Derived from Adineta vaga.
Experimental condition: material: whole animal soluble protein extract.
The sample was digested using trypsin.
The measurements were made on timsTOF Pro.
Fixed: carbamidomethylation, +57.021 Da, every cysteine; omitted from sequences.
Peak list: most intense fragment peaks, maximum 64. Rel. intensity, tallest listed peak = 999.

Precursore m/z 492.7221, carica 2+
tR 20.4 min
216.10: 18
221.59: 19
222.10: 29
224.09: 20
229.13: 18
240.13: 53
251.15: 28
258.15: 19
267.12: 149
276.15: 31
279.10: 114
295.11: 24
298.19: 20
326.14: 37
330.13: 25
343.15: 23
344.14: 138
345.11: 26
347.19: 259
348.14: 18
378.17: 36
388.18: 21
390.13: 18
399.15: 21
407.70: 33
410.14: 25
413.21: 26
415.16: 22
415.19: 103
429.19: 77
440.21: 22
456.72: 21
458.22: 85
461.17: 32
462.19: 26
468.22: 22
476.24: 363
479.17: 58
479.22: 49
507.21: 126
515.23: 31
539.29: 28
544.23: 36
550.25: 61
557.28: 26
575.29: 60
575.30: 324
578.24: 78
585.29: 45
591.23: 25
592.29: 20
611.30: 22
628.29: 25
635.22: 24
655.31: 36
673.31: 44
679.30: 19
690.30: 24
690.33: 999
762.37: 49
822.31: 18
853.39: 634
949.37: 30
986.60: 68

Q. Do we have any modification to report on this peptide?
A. Modifications to report: none.

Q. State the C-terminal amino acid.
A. K = lysine.

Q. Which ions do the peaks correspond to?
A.
ion	m/z
y2 +EK	276.15
y3 +A	347.19
y4 +E	476.24
y5 +V	575.30
y6 +D	690.33
y7 +Y	853.39
b2 +MY	295.11
b3 +D	410.14
y4-H2O	458.22
a2	267.12
internal-YD	279.10
internal-EAE	330.13
internal-DVE	344.14
internal-YDV	378.17
internal-VEAE	429.19
internal-YDVE	507.21

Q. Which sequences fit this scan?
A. MYDVEAEK
Match probability: 0.99

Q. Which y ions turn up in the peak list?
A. y2, y3, y4, y5, y6 and y7.

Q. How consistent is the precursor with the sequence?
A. That is an error of +2.7 ppm, since the calculated m/z is 492.7208.

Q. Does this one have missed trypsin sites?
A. Zero missed sites.